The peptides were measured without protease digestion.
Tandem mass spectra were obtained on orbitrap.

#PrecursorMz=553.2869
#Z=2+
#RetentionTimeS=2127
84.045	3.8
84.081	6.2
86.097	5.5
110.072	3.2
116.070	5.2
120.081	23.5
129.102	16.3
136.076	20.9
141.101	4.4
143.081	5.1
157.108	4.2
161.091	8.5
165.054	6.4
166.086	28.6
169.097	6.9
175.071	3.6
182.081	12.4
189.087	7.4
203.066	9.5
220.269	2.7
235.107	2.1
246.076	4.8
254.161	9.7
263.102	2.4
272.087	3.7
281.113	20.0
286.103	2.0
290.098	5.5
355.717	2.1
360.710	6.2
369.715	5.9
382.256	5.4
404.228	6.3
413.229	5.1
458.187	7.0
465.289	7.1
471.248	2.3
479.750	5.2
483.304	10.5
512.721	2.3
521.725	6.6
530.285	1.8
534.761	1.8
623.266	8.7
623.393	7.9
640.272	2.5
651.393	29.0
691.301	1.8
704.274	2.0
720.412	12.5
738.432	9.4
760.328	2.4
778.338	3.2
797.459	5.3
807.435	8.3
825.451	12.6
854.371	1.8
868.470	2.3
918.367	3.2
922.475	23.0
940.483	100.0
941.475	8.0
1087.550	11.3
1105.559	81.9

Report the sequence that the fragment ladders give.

Precursor at m/z 553.2869 and 2+, hence neutral mass 1104.559 Da.

y series, C-terminal end first, starting from the mass of water plus a proton (19.018):
y1 166.086: +147.068 = F
y2 281.113: +115.027 = D
y(n) 623.266: +342.153 = residues not identified by this step
From the last y ion to the intact peptide (MH+): 482.30 = residues not identified by this step

Stepping through the b ions from the N-terminus, beginning from a proton (1.007):
b2 254.161: +253.154 = possibly P + R
b3 382.256: +128.095 = K
b4 483.304: +101.048 = T
b6 651.393: +168.089 = possibly A + P
b8 825.451: +174.058 = possibly A + C, or S + S
b9 940.483: +115.032 = D
From the last b ion to the whole peptide (MH+, less water): 147.07 = F

These singly charged ions give only part of the sequence: (253.154 Da)KT(168.089 Da)(174.058 Da)DF.

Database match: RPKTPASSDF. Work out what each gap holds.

Gap 253.154 -> RP (253.154)
Gap 168.089 -> PA (168.090)
Gap 174.058 -> SS (174.064)
The whole peptide comes to 1104.556 Da, against 1104.559 measured.

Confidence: 99%
Annotated peaks: 84.081 = Imm-K-NH3, 120.081 = Imm-F, 141.101 = int. PA-CO, 166.086 = y1, 169.097 = int. PA, 175.071 = int. SS, 203.066 = int. SD, 254.161 = b2, 263.102 = y2-H2O, 272.087 = int. SSD-H2O, 281.113 = y2, 290.098 = int. SSD, 360.710 = b7-H2O(2+), 369.715 = b7(2+), 382.256 = b3, 404.228 = b8-H2O(2+), 413.229 = b8(2+), 458.187 = int. PASSD, 465.289 = b4-H2O, 483.304 = b4, 623.266 = y6, 623.393 = a6, 651.393 = b6, 720.412 = b7-H2O, 797.459 = a8, 825.451 = b8, 922.475 = b9-H2O, 940.483 = b9, 1105.559 = precursor